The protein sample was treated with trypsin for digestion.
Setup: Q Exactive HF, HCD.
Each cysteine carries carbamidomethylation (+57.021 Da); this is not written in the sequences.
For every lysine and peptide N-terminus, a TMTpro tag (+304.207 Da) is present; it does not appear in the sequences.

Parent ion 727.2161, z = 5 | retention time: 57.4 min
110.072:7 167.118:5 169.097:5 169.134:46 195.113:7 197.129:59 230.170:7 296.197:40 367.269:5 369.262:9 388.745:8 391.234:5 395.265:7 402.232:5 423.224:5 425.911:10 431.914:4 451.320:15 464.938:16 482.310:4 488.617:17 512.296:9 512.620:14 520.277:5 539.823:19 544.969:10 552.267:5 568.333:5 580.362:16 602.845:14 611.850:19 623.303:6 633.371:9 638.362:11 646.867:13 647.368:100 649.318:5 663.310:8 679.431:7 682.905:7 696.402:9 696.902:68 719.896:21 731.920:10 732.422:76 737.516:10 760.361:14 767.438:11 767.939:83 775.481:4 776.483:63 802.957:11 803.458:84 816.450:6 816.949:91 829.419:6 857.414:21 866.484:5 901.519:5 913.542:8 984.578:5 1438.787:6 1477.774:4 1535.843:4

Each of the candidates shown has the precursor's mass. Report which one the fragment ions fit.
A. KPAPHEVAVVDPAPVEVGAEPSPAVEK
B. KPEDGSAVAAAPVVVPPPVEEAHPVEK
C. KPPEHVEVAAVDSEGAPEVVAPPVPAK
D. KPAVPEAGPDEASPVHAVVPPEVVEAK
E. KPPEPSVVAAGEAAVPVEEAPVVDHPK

B, namely KPEDGSAVAAAPVVVPPPVEEAHPVEK. How many b and y ions match? 5 for A, 26 for B, 3 for C, 3 for D and 3 for E.

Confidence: almost certain
What each peak is: Imm-H = 110.072 | PP-CO internal = 167.118 | AP internal = 169.097 | PV-CO internal = 169.134 | PP internal = 195.113 | PV internal = 197.129 | PVV internal = 296.197 | b1++ = 369.262 | y4++ = 388.745 | VPPP internal = 391.234 | PVVV internal = 395.265 | PPVE internal = 423.224 | y1 = 451.320 | b3++ = 482.310 | y11+++ = 512.620 | PPPVE internal = 520.277 | b4++ = 539.823 | y12+++ = 544.969 | PPVEE internal = 552.267 | b5++ = 568.333 | y2 = 580.362 | b6-H2O++ = 602.845 | b6++ = 611.850 | PPVEEA internal = 623.303 | b7-H2O++ = 638.362 | b7++ = 647.368 | PPPVEE internal = 649.318 | PVEEAH internal = 663.310 | y3 = 679.431 | b8++ = 696.902 | y10++ = 719.896 | b9++ = 732.422 | b1 = 737.516 | b10++ = 767.939 | y4 = 776.483 | b11++ = 803.458 | y12++ = 816.949 | y13++ = 866.484 | b13++ = 901.519 | y5 = 913.542 | y6 = 984.578 | y10 = 1438.787 | y11 = 1535.843